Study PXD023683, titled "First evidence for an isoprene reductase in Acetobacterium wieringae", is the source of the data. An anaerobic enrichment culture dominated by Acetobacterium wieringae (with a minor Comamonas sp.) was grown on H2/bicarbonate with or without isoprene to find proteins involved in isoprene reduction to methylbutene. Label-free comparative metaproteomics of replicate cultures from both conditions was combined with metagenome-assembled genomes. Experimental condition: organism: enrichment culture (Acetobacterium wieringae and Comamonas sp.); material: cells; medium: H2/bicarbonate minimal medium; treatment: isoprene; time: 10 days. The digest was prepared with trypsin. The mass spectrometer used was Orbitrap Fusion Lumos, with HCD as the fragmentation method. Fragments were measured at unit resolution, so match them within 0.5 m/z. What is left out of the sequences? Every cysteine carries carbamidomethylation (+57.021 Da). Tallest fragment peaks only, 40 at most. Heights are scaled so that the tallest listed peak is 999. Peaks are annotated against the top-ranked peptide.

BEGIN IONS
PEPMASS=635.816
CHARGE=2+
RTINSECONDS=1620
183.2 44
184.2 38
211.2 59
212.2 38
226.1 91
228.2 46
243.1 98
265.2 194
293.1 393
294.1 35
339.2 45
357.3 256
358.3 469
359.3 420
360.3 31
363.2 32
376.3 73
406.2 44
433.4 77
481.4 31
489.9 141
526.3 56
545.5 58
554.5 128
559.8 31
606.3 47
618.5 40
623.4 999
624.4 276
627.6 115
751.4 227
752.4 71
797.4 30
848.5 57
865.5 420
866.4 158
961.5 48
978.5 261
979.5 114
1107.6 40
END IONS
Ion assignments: 363.2 -> y3, 526.3 -> y4, 623.4 -> y5, 751.4 -> y6, 376.3 -> y6²⁺, 865.5 -> y7, 433.4 -> y7²⁺, 978.5 -> y8, 489.9 -> y8²⁺, 1107.6 -> y9, 554.5 -> y9²⁺, 293.1 -> b2, 406.2 -> b3, 606.3 -> y5-NH3, 848.5 -> y7-NH3, 961.5 -> y8-NH3, 265.2 -> a2, 624.4 -> y5+i, 752.4 -> y6+i, 866.4 -> y7+i, 979.5 -> y8+i
Sequence: YEINKPYMGR
Confidence in the match: 99%
Formula: C57H87N15O16S
Calculated mass: 1269.6176 Da
Share of listed intensity explained: 66%
Cleavages seen: 7 of 9
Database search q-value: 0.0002
Measured neutral mass: 1269.617 Da